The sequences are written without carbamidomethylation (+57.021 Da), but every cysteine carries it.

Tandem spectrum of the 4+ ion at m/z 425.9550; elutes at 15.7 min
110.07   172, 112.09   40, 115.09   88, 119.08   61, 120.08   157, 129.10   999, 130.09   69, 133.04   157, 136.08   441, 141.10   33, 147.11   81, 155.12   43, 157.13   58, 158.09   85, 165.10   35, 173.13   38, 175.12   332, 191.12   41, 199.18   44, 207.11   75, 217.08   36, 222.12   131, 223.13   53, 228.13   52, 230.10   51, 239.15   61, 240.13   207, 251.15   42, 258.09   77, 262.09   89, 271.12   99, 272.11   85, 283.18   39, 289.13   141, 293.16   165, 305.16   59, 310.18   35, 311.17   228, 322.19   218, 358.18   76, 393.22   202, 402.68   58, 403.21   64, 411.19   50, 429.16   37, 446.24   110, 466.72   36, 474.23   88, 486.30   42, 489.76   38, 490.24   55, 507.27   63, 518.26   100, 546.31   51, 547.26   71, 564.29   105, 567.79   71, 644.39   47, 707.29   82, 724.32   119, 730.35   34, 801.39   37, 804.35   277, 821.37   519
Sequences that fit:
* QKAYTCKPCGNAFR (0.99)
Modified residues: only the fixed ones | Chemical formula: C72H113N23O21S2 | Calculated mass: 1699.7923 Da | Error: -0.8 ppm | Bonds covered: 7 of 13 | Observed mass: 1699.791 Da | Order not shown by the fragments: Q1-K7
Peak identities:
* 175.12 = y_1
* 322.19 = y_2
* 393.22 = y_3
* 507.27 = y_4
* 564.29 = y_5
* 724.32 = y_6
* 821.37 = y_7
* 411.19 = y_7(2+)
* 158.09 = y_1-NH3
* 305.16 = y_2-NH3
* 490.24 = y_4-NH3
* 547.26 = y_5-NH3
* 707.29 = y_6-NH3
* 804.35 = y_7-NH3
* 402.68 = y_7-NH3(2+)
* 466.72 = y_8-NH3(2+)
* 239.15 = b_2-H2O
* 240.13 = b_2-NH3
* 120.08 = b_2-H2O(2+)
* 311.17 = b_3-NH3
* 474.23 = b_4-NH3
* 230.10 = int PC-CO
* 258.09 = int PC
* 262.09 = int TC
* 289.13 = int CK
* 429.16 = int PCGN
* 112.09 = immonium R-NH3
* 133.04 = immonium C(cam)
* 136.08 = immonium Y

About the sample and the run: Precursors were fragmented using HCD. The peptides are synthetic standards.